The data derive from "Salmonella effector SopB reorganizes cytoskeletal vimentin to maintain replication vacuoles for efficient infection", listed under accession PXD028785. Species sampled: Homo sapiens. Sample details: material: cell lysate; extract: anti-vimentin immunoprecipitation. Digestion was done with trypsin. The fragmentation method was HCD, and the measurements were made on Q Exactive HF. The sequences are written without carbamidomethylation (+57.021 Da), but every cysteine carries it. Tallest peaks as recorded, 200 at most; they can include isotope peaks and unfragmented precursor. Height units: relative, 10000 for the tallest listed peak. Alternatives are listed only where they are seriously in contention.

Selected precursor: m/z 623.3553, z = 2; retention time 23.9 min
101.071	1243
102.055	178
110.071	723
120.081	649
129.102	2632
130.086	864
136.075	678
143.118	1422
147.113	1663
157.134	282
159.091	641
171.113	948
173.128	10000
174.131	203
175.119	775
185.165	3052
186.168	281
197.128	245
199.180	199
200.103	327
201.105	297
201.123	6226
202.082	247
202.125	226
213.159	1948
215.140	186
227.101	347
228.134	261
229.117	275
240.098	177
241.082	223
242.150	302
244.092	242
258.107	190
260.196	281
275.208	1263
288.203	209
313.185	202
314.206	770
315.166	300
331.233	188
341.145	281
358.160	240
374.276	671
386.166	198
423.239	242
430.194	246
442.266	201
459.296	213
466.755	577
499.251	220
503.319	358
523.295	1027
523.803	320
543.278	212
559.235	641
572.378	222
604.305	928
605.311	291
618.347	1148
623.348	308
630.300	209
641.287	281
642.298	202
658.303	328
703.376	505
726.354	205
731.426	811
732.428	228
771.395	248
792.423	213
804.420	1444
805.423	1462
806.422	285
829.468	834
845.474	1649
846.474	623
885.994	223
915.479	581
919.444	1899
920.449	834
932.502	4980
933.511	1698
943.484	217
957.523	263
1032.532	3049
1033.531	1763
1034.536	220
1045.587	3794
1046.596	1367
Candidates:
* SLLSNLDEVKK | near certain
Formula: C54H96N14O19
Mass error: -1.3 ppm
Share of listed intensity explained: 56%
Protein match: Programmed cell death 6-interacting protein (PDCD6IP, Q8WUM4)
Measured neutral mass: 1244.696 Da
Residues whose order the peaks leave open: S1-L2
Peak identities: 102.055: Imm-E; 129.102: y1-H2O; 130.086: y1-NH3; 147.113: y1; 173.128: a2; 174.131: a2 isotope; 201.123: b2; 202.082: int SN; 202.125: b2 isotope; 228.134: int NL; 229.117: int LD; 275.208: y2; 314.206: b3; 315.166: int LSN; 358.160: int LDE; 374.276: y3; 423.239: y7++; 430.194: int SNLD; 466.755: y8++; 503.319: y4; 523.295: y9++; 618.347: y5; 731.426: y6; 732.428: y6 isotope; 845.474: y7; 846.474: y7 isotope; 915.479: y8-NH3; 932.502: y8; 933.511: y8 isotope; 1045.587: y9; 1046.596: y9 isotope